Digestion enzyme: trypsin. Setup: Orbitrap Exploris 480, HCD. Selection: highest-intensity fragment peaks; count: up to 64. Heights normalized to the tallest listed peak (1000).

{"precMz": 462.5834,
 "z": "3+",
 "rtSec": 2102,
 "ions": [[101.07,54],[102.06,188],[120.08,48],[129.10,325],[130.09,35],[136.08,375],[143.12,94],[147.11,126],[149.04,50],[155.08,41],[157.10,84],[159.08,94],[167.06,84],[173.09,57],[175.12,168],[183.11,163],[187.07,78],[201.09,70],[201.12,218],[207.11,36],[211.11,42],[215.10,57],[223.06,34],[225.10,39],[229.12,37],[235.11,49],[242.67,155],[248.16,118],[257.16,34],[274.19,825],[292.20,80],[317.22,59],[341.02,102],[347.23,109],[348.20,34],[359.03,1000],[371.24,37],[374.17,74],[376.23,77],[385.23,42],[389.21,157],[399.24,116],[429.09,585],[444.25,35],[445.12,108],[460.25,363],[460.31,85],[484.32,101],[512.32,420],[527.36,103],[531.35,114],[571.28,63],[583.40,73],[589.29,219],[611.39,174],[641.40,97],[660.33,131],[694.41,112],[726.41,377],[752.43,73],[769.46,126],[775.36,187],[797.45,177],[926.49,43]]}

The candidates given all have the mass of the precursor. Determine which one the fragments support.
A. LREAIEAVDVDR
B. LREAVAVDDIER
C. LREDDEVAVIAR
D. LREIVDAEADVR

Select D (LREIVDAEADVR).

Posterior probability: 99%
What each peak is:
274.19 y2
512.32 b4
726.41 b6
460.25 y4
589.29 y5
102.06 Imm-E
775.36 y7
797.45 b7
611.39 b5
175.12 y1
389.21 y3
660.33 y6
399.24 b3
484.32 a4
583.40 a5
571.28 y5-H2O
926.49 b8
371.24 a3
257.16 y2-NH3
Looks chimeric with: GVQNPIGLK (2+), giving y1 147.11, b2 157.10, y3 317.22, y5 527.36, y6 641.40, y7 769.46